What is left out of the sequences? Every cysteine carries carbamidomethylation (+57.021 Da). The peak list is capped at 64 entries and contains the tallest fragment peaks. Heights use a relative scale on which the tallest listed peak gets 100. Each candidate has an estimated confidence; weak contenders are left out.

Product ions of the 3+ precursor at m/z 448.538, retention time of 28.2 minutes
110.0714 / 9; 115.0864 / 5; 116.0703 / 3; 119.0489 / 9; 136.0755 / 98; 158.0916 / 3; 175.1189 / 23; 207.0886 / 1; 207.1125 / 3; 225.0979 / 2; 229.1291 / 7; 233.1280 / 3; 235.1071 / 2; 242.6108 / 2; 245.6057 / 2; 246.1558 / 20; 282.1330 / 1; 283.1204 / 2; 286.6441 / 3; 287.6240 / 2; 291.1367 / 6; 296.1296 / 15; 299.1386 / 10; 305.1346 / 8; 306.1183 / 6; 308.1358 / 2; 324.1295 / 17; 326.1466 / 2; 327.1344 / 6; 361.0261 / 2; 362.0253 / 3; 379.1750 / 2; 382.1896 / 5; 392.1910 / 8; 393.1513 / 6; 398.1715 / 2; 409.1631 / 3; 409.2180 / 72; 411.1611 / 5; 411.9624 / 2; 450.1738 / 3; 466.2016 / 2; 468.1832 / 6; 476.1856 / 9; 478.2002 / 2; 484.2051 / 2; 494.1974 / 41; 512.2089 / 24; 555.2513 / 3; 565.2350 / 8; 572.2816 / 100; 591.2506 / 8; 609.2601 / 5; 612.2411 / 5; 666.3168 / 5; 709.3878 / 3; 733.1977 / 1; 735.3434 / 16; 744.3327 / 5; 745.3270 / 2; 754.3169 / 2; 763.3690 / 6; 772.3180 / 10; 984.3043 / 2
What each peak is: y1+ +R (175.1189), y2+ +A (246.1558), y3+ +Y (409.2180), y4+ +Y (572.2816), y4++ (286.6441), y5+ +Y (735.3434), b3+ +DAH (324.1295), b4+ +S (411.1611), b5+ +T (512.2089), b6+ +P (609.2601), b6++ (305.1346), b7+ +Y (772.3180), y1-NH3+ (158.0916), y2-NH3+ (229.1291), y3-NH3+ (392.1910), y4-NH3+ (555.2513), b3-H2O+ (306.1183), b4-H2O+ (393.1513), b5-H2O+ (494.1974), b6-H2O+ (591.2506), b7-H2O+ (754.3169), a7+ (744.3327), HS-H2O internal (207.0886), YA-CO internal (207.1125), HS internal (225.0979), YA internal (235.1071), YY-CO internal (299.1386), HST-H2O internal (308.1358), HST internal (326.1466), YY internal (327.1344), YYA internal (398.1715), Imm-H (110.0714), Imm-Y (136.0755)
Leading candidate: DAHSTPYYYAR, secure, 99%
Elemental formula: C61H82N16O19
Monoisotopic mass: 1342.5942 Da
Share of listed intensity explained: 82%
Protein match: Gamma-tubulin complex component 3 (TUBGCP3, Q96CW5)
Location: 125-135

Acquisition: The specimen is from Homo sapiens. The digestion used trypsin. The technique used to fragment the peptides was HCD.